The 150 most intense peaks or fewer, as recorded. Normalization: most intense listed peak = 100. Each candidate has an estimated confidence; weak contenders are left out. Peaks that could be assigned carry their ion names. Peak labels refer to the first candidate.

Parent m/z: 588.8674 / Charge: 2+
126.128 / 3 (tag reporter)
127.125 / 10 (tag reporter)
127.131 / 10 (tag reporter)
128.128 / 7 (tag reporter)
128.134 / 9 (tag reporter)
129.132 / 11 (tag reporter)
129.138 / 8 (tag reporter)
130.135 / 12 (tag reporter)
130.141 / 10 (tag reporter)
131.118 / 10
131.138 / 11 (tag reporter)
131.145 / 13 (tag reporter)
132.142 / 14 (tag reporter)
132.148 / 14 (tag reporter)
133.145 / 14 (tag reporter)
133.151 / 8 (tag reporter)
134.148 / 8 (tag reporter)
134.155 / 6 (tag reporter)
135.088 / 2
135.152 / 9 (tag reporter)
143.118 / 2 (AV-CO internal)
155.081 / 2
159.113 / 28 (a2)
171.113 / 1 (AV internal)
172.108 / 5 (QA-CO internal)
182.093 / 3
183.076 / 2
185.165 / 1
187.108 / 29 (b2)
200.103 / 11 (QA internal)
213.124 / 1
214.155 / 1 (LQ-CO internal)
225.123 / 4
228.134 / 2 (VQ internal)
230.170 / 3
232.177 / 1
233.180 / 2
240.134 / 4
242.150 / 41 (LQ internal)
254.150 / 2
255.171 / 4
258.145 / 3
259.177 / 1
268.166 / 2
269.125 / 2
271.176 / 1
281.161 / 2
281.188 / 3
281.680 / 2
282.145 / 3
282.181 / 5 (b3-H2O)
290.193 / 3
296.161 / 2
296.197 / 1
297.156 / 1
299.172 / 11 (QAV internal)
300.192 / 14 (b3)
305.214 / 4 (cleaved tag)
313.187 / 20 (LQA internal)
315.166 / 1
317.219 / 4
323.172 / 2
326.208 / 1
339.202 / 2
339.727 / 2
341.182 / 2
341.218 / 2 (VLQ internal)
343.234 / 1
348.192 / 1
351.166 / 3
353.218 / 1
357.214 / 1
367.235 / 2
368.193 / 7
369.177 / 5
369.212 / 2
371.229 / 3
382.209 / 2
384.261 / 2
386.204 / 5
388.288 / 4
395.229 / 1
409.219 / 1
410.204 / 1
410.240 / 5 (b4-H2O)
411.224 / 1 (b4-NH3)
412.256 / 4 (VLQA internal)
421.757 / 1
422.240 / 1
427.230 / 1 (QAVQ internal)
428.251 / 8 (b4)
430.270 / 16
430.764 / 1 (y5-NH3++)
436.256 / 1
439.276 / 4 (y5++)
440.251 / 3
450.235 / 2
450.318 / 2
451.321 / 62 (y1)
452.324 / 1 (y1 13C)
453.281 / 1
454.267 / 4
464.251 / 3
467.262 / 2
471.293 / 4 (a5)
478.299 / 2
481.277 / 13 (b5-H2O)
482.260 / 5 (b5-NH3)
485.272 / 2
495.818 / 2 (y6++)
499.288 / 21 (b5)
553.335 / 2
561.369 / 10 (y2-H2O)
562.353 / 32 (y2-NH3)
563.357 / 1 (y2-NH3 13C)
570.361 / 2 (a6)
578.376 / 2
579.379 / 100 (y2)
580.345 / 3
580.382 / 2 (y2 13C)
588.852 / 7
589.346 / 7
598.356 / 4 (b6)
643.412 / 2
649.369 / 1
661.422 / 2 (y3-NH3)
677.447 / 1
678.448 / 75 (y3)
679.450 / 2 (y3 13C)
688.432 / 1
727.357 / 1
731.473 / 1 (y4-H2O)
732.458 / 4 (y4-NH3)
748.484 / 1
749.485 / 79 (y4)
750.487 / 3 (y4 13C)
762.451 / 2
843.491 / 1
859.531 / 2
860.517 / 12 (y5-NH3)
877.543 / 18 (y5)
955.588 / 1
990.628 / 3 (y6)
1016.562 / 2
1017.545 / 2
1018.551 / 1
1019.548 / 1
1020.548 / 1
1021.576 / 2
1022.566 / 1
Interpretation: SVLQAVQK[TMTpro] (confidence 0.70) / SVIQAVQK[TMTpro] (confidence 0.30)

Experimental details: Species of origin: Mus musculus. Protein cleavage by trypsin. The peptide ions were fragmented by HCD.